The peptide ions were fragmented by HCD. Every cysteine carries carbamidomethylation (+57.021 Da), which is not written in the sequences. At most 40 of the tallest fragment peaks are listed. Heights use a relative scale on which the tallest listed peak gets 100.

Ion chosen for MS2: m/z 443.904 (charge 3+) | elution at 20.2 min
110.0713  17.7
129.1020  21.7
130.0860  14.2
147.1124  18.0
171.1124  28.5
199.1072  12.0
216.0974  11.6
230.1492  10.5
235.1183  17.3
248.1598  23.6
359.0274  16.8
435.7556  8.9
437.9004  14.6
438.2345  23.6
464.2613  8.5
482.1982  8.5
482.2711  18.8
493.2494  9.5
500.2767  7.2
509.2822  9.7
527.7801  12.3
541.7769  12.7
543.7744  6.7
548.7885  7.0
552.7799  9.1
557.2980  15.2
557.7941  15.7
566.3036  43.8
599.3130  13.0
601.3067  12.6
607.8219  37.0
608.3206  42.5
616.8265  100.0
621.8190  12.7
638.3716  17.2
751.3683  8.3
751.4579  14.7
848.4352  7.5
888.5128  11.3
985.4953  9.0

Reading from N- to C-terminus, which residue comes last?
Lysine, written K.

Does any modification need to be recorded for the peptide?
No.

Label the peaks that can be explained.
imm. H: 110.07
y_1-H2O: 129.10
y_1-NH3: 130.09
y_1: 147.11
a_2: 171.11
b_2: 199.11
internal TN: 216.10
y_2-H2O: 230.15
internal PH: 235.12
y_2: 248.16
y_7-H2O++: 435.76
p-H2O+++: 437.90
y_4-H2O: 464.26
internal TNEH: 482.20
y_4: 482.27
y_8-H2O++: 500.28
y_8++: 509.28
b_9++: 541.78
y_9-H2O++: 557.30
y_9-NH3++: 557.79
y_9++: 566.30
y_10-H2O++: 607.82
y_10-H2O++ iso1: 608.32
y_10++: 616.83
y_5: 638.37
y_6: 751.46
b_7: 848.44
y_7: 888.51

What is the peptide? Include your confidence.
PTNEHLRPHTK - very strong

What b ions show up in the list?
b2, b7 and b9.